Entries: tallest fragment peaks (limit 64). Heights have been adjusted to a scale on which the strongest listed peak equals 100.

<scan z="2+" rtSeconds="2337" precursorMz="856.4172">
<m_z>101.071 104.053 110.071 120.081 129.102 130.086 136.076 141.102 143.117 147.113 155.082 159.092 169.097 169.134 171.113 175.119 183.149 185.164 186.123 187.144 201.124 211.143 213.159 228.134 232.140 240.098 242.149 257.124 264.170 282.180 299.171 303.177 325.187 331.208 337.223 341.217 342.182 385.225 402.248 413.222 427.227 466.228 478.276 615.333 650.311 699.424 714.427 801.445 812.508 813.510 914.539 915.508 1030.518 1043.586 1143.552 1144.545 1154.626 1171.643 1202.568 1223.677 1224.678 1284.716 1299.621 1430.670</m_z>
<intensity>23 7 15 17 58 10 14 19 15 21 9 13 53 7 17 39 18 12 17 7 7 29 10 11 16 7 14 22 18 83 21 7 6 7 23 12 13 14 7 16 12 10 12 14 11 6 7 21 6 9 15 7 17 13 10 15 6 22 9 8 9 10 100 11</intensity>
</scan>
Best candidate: APLMPGDTQWHFVGR
ID confidence: 0.99
Other contenders: none
Modifications: none | Molecular formula: C78H114N22O20S | Error: -6.0 ppm | Backbone bonds with an ion: 10 of 14 | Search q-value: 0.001 | Protein: Alanine racemase N-terminal domain-containing protein (PCOR1329_LOCUS22148, A0ABN9RQ58)
Peaks accounted for:
ion	m/z
y11	1299.62
b3	282.18
b2	169.10
y1	175.12
internal PL	211.14
Q immonium	101.07
a2	141.10
internal PL-CO	183.15
b3-H2O	264.17
F immonium	120.08
y8	1030.52
y2	232.14
b4	413.22
H immonium	110.07
y5	615.33
a4	385.23
internal PLM	342.18
W immonium	159.09
y4	478.28
y11^2	650.31
y12	1430.67
y10	1202.57
internal PG	155.08
y3	331.21
M immonium	104.05

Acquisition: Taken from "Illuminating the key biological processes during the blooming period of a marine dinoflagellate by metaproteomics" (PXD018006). Organism(s): Prorocentrum donghaiense. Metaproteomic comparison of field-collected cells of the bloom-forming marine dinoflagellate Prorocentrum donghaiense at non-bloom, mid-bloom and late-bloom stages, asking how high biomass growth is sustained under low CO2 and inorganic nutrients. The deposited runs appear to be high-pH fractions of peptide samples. The sample: material: cells (field phytoplankton); setting: coastal sea, dinoflagellate bloom area; extract: tryptic peptides, high-pH reversed-phase fraction. Cleavage enzyme: trypsin. The peptide ions were fragmented by HCD; the mass spectrometer was Q Exactive HF.